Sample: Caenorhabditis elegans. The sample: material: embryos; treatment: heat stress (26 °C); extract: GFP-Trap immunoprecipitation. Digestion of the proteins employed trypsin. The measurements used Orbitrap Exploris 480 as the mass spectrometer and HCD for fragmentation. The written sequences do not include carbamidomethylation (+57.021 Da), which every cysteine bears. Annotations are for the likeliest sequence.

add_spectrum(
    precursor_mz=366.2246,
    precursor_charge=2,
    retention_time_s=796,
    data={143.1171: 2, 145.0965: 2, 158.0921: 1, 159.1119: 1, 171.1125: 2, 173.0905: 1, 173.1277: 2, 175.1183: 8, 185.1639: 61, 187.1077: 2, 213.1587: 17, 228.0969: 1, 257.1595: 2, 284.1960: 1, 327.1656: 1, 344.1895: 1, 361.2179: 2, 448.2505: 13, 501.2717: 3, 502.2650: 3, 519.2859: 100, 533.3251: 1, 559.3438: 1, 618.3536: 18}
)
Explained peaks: 175.1183 (y1 +R) | 361.2179 (y3 +SV) | 448.2505 (y4 +S) | 519.2859 (y5 +A) | 618.3536 (y6 +V) | 213.1587 (b2 +LV) | 284.1960 (b3 +A) | 158.0921 (y1-NH3) | 257.1595 (y2-NH3) | 344.1895 (y3-NH3) | 501.2717 (y5-H2O) | 502.2650 (y5-NH3) | 185.1639 (a2) | 143.1171 (int. VA-CO) | 159.1119 (int. SV-CO) | 171.1125 (int. VA) | 187.1077 (int. SV)
Peptide call: LVASSVR (prob. 0.99)
Mods: none; Molecular formula: C31H58N10O10; Monoisotopic mass: 730.4337 Da; Intensity explained: 96%; Bonds covered: 5 of 6; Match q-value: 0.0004; Neutral mass: 730.435 Da; Order not fixed by the main ion series: S5-V6